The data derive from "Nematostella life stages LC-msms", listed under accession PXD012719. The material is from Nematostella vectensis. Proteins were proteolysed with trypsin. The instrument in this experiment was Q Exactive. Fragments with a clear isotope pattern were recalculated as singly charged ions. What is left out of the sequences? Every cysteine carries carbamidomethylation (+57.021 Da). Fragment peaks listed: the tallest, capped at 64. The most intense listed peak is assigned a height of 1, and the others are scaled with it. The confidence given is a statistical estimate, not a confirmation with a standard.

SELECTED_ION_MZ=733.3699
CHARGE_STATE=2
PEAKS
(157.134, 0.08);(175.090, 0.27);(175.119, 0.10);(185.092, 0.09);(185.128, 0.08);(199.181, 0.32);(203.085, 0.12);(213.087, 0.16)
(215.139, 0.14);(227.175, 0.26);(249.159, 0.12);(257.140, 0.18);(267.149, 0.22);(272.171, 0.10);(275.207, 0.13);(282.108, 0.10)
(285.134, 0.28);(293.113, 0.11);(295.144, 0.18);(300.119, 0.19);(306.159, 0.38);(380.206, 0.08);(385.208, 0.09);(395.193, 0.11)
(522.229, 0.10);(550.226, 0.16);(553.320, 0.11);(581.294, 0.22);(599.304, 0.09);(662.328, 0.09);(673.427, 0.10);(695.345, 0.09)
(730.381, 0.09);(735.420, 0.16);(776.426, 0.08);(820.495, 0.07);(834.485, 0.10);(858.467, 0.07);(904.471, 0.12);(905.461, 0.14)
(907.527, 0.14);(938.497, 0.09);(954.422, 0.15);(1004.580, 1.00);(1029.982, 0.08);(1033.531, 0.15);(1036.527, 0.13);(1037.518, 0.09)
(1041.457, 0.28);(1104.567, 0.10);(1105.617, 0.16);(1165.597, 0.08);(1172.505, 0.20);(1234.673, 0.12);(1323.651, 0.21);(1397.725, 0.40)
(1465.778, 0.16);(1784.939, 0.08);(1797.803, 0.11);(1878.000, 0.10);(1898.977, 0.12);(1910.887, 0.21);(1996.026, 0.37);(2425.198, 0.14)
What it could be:
1. FDVAEQYLDIPR, good, 90%
Mass error: +0.2 ppm
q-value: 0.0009
Protein match: Alpha actinin (NEMVEDRAFT_v1g206855, A7S4X0)
Protein positions: 205-216
Observed mass: 1464.725 Da
Peptide ends: one end was not made by the enzyme
Stretches of unproven order: F1-V3, E5-Q6, Y7-I10
What each peak is: y1 = 175.119, y2 = 272.171, y6 = 776.426, y8 = 1033.531, y9 = 1104.567, y6-NH3++ = 380.206